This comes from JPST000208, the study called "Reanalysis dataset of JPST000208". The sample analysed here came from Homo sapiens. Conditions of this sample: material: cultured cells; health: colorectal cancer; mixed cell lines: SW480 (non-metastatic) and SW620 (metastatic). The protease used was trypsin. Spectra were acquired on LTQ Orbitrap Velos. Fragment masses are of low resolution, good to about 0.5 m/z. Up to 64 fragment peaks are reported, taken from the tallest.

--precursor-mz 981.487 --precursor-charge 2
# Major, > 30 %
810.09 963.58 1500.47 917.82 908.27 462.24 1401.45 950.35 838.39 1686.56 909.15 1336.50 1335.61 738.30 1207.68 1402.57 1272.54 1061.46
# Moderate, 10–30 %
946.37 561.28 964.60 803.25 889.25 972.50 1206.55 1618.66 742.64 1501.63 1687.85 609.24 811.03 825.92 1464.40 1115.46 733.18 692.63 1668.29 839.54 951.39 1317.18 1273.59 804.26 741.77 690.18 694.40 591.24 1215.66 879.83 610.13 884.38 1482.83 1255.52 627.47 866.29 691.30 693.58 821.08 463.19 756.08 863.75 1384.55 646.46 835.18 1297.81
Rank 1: AGGTGPGEEKQFLEVWEK
Probability: 0.99
Modifications: none; Chemical formula: C88H132N22O29; Calculated monoisotopic mass: 1960.9531 Da; Backbone bonds with an ion: 13 of 17; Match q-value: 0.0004; Species: Homo sapiens
Matched peaks: 462.24 is y3; 561.28 is y4; 690.18 is y5; 803.25 is y6; 950.35 is y7; 1206.55 is y9; 1335.61 is y10; 1464.40 is y11; 1618.66 is y13; 810.09 is y13(2+); 838.39 is y14(2+); 917.82 is y16(2+); 756.08 is b9; 884.38 is b10; 1272.54 is b13; 1401.45 is b14; 1500.47 is b15; 1686.56 is b16; 609.24 is b8-18; 866.29 is b10-18; 1255.52 is b13-17; 1384.55 is b14-17; 908.27 is b17(2+) or y16-18(2+); 972.50 is p-18(2+); 463.19 is y3 iso1; 804.26 is y6 iso1; 951.39 is y7 iso1; 1273.59 is b13 iso1; 1402.57 is b14 iso1; 1501.63 is b15 iso1